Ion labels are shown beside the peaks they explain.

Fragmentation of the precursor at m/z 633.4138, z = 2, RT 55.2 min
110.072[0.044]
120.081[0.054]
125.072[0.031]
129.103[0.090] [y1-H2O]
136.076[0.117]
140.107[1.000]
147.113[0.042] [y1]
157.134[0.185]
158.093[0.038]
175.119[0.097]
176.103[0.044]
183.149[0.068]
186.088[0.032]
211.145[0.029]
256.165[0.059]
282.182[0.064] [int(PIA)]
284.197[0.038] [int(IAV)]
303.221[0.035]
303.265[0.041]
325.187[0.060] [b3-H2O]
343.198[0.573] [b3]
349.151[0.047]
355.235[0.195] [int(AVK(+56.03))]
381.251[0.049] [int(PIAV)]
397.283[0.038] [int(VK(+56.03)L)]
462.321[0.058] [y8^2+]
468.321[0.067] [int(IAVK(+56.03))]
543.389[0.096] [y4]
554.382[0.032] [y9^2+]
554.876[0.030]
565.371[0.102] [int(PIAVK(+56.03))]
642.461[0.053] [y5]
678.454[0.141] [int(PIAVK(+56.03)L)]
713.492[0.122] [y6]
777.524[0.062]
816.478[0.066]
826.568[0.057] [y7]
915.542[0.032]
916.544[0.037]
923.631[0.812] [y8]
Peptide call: TGK(+56.03)PIAVK(+56.03)LVK (prob. 85%) or another sequence or form (prob. 15%)
Chemical formula: C60H108N14O15 | Theoretical neutral mass: 1264.8119 Da | Mass error: +0.9 ppm | Matched intensity: 56% | Cleavages seen: 7 of 10 | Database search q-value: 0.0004 | From protein: Cold shock domain-containing protein E1 (CSDE1, O75534) | Neutral mass: 1264.813 Da | Stretches of unproven order: T1-G2, K8-V10

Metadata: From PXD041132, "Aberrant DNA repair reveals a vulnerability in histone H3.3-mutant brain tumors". Sample: Homo sapiens. Conditions of this sample: strain: U2OS; material: cells (histone gel bands from total extract). Proteolysis was carried out with trypsin. Tandem mass spectra were obtained on Q Exactive HF by means of HCD fragmentation.